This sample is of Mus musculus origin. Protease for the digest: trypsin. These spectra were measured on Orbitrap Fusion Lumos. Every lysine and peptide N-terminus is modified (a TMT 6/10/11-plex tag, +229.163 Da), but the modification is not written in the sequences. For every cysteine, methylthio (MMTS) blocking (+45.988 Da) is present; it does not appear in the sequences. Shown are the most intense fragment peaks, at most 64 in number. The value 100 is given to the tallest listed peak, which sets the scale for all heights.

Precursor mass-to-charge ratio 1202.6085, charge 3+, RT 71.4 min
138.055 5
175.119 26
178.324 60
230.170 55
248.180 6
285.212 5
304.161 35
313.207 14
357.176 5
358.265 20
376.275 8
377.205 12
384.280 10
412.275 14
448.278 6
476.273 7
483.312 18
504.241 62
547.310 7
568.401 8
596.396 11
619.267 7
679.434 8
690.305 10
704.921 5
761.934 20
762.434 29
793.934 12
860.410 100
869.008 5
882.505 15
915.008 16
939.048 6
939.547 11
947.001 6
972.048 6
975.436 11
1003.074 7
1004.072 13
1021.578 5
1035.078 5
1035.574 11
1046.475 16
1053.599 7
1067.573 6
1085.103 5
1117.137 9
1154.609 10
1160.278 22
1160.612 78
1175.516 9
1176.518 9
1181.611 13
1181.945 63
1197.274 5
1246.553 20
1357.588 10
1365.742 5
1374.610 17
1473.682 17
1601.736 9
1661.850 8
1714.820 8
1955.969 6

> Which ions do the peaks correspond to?
- 175.12: y1
- 304.16: y2
- 504.24: y4
- 619.27: y5
- 690.31: y6
- 860.41: y8
- 975.44: y9
- 1046.48: y10
- 1175.52: y11
- 1246.55: y12
- 1374.61: y13
- 1473.68: y14
- 1601.74: y15
- 1714.82: y16
- 1955.97: y18
- 377.21: b1
- 476.27: b2
- 547.31: b3
- 1357.59: y13-NH3
- 412.28: b2-CH4SO
- 483.31: b3-CH4SO
- 596.40: b4-CH4SO
- 448.28: a2
- 357.18: internal-DLQ
- 230.17: cleaved tag
- 1176.52: y11 13C

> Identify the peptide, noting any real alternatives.
M[Oxidation]VALM[Oxidation]QEKNDLQLQVQAEADGLADAEER
Certainty: 99%